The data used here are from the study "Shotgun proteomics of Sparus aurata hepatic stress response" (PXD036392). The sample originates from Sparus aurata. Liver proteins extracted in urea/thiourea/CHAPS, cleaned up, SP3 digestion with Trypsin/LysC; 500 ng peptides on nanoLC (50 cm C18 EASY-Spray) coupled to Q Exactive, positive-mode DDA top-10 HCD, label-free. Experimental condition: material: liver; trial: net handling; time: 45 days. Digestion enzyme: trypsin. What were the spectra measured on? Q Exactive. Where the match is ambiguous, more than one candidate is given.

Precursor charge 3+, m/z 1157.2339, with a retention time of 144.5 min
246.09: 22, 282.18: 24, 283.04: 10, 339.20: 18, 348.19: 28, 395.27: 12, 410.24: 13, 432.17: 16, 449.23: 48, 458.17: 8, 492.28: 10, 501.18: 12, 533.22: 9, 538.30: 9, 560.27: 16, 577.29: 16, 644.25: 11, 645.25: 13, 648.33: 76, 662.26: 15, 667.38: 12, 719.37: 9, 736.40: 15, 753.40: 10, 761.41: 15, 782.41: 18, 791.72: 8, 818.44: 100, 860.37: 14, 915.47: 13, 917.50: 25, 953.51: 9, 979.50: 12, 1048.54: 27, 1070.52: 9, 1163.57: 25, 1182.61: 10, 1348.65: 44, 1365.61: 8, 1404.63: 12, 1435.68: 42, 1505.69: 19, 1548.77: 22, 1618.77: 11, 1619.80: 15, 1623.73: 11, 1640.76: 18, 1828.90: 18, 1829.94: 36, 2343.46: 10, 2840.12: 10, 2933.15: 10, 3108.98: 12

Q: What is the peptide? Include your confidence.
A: MNWTEPTPIQAQGWPLALSGQDMVGIAQTGSGK (prob. 99%)

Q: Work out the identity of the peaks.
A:
246.09 b2
282.18 int PLA
339.20 int PIQ
348.19 y4
395.27 int PLAL
410.24 int PIQA
432.17 b3
449.23 y5
533.22 b4
538.30 int PIQAQ
560.27 y6-NH3
577.29 y6
644.25 b5-H2O
648.33 y7
662.26 b5
761.41 y8
818.44 y9
860.37 b7
915.47 y19++
917.50 y10
1048.54 y11
1163.57 y12
1348.65 y14
1435.68 y15
1548.77 y16
1619.80 y17
1623.73 b14-NH3
1640.76 b14
1829.94 y19

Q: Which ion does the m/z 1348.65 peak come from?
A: Ion y14 is the peak at m/z 1348.65: the last 14 residues (GQDMVGIAQTGSGK), charge 1+.

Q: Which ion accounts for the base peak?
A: The signal at m/z 818.44 is annotated y9: the last 9 residues (GIAQTGSGK), charge 1+.